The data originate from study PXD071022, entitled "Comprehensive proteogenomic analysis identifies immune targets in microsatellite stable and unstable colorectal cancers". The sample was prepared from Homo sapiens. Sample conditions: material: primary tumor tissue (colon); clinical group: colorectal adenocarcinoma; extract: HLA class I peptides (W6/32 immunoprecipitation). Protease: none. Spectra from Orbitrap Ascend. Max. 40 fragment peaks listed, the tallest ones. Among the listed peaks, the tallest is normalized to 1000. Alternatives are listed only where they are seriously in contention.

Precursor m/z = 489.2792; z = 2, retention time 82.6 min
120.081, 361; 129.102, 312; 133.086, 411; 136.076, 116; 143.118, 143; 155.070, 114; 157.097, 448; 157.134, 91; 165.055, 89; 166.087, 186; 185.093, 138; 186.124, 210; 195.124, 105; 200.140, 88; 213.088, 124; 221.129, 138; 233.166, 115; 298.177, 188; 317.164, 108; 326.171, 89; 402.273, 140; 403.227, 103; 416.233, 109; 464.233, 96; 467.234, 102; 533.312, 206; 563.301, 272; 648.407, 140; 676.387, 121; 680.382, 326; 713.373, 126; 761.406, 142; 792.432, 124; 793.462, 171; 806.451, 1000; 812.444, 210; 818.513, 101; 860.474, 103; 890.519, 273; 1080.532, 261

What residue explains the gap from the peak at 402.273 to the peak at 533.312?
That is a gap of 131.039, so it matches methionine (M) (residue mass 131.040).

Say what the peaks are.
120.081 = imm(F), 157.097 = a2, 185.093 = b2, 298.177 = b3, 317.164 = MGK internal, 402.273 = y4, 416.233 = MGKV internal, 464.233 = FMGK internal, 533.312 = y5, 680.382 = y6, 761.406 = b7, 793.462 = y7, 860.474 = b8, 890.519 = y8

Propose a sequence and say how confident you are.
SPLFMGKVV
Probability: 99%

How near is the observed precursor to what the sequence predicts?
Compared with the calculated m/z (489.2781), the error amounts to +2.3 ppm.

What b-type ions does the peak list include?
b2, b3, b7 and b8.

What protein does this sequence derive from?
Alpha-1-antitrypsin (SERPINA1, P01009), residues 405 to 413.

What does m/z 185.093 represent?
The peak at m/z 185.093 comes from b2, that is, the first 2 residues (SP), charge 1+.